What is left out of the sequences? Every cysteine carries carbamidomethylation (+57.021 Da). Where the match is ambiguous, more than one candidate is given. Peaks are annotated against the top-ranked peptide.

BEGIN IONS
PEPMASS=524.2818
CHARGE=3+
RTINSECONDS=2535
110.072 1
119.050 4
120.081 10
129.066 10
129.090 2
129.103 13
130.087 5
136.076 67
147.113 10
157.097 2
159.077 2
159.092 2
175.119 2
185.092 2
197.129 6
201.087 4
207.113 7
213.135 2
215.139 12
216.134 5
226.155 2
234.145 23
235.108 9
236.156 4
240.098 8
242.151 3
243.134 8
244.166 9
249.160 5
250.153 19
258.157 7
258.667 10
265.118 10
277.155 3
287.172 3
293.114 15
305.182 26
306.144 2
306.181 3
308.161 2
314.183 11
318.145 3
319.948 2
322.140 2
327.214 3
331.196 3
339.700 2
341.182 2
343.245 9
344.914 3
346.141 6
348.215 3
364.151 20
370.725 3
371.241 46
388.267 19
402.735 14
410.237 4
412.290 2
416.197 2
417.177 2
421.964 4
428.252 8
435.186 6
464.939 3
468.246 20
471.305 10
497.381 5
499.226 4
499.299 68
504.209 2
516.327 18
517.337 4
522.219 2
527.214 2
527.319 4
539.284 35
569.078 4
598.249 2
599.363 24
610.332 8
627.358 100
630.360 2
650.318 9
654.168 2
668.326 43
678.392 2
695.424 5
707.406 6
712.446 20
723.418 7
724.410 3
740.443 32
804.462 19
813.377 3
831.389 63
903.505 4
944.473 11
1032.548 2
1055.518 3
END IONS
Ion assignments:
mz,ion
147.11,y1
234.15,y2
305.18,y3
468.25,y4
539.28,y5
668.33,y6
831.39,y7
416.20,y7^2
944.47,y8
258.16,b2
371.24,b3
499.30,b4
250.15,b4^2
627.36,b5
314.18,b5^2
740.44,b6
370.73,b6^2
903.51,b7
1032.55,b8
129.10,y1-H2O
130.09,y1-NH3
216.13,y2-H2O
287.17,y3-H2O
650.32,y6-H2O
813.38,y7-H2O
610.33,b5-NH3
723.42,b6-NH3
343.25,a3
471.31,a4
599.36,a5
712.45,a6
159.08,AS internal
197.13,TL-H2O internal
201.09,EA internal
207.11,AY-CO internal
215.14,TL internal
235.11,AY internal
242.15,LQ internal
249.16,LY-CO internal
265.12,YE-CO internal
277.16,LY internal
293.11,YE internal
306.14,AYA internal
322.14,YAS internal
346.14,YEA-H2O internal
364.15,YEA internal
435.19,EAYA internal
527.21,YEAY internal
136.08,immonium Y
Proposed peptides:
#1 RTLQQLYEAYASK | 0.99
Modified residues: none
Calculated monoisotopic mass: 1569.8151 Da
Explained intensity: 77%
Bonds covered: 11 of 12
Organism: Homo sapiens
Neutral mass: 1569.824 Da

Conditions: The biological source of the sample is Homo sapiens. Method used for fragmentation: HCD.